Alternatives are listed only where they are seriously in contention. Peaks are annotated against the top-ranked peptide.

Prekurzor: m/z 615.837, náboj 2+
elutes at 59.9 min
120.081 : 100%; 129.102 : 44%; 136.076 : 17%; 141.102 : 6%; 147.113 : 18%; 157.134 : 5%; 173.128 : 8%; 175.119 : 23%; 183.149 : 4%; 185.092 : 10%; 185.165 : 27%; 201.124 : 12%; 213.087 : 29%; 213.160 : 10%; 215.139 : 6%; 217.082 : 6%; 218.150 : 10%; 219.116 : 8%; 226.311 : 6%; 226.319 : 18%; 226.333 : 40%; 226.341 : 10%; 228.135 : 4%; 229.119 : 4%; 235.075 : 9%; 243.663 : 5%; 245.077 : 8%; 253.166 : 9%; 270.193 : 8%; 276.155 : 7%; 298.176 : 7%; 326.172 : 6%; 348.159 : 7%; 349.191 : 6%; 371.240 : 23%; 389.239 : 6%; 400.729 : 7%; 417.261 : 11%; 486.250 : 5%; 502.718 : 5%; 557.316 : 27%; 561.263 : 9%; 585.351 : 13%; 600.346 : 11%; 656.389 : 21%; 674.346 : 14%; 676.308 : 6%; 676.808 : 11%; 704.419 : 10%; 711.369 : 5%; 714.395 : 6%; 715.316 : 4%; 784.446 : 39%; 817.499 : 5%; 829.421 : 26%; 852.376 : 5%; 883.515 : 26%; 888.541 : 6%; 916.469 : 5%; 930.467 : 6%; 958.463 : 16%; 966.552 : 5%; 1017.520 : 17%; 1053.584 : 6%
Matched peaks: a2 173.128, y1 175.119, b2 201.124, b3 348.159, y3 371.240, y4 557.316, y5 656.389, y6 784.446, y7 883.515, y8-CH4SO 966.552, y9-CH4SO 1053.584
Top candidate: LSM(+15.99)VQVWPVR
Posterior probability: 99%
Elemental formula: C56H91N15O14S | Theoretical neutral mass: 1229.6591 Da | Backbone bonds with an ion: 7 of 9 | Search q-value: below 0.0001 | From protein: V-type proton ATPase catalytic subunit A (Atp6v1a, A0A1W2Q641) | Position in protein: 249-258 | Organism: Rattus norvegicus | Measured neutral mass: 1229.659 Da | Residues the ladder does not order: L1-S2, P8-V9
Further peaks fit a co-eluting peptide: VKKEDEVQAITTLIEK (3+, m/z 615.35): y1 147.113, y2 276.155, y3 389.239, y6 704.419, y7 817.499, y8 888.541

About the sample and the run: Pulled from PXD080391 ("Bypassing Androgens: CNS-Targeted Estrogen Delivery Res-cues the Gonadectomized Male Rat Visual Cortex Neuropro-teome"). The sample was prepared from Rattus norvegicus. Visual cortex homogenized in 8 M urea, reduced, alkylated, trypsin digested, C18 cleanup; nanoLC on PepMap Neo C18 with Orbitrap Exploris 480, positive mode, DDA (90 min gradient) and DIA (60 min, variable 8 m/z windows). Experimental condition: strain: Brown Norway; material: visual cortex. Cleavage enzyme: trypsin. The mass spectrometer was Orbitrap Exploris 480.